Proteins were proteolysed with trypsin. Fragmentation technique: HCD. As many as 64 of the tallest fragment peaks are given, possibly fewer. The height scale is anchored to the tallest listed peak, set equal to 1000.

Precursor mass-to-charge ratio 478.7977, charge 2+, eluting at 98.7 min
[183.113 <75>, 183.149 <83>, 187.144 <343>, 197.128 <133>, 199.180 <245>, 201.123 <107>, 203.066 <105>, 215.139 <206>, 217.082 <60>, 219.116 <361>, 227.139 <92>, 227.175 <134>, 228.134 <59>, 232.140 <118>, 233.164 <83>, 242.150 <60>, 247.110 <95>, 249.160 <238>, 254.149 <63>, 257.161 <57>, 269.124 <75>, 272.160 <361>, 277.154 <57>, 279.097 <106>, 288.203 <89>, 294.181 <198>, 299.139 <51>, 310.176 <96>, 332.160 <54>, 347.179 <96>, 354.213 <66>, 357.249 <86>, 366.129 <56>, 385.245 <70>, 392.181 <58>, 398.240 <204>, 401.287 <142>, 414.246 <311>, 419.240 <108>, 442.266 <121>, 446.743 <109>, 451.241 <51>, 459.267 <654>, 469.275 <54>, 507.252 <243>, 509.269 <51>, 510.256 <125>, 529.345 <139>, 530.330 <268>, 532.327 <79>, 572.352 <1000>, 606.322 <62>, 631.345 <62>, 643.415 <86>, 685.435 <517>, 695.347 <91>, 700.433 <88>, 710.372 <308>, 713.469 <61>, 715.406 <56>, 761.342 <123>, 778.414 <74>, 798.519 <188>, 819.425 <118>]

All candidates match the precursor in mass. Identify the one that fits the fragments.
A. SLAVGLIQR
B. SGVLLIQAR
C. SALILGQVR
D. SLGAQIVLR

The answer is C.

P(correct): 99%
Peak labels:
y4	459.267
y5 +L	572.352
y6 +I	685.435
y7 +L	798.519
b3 +SAL	272.160
b4 +I	385.245
y2-NH3	257.161
b3-H2O	254.149
a4	357.249
LGQV internal	398.240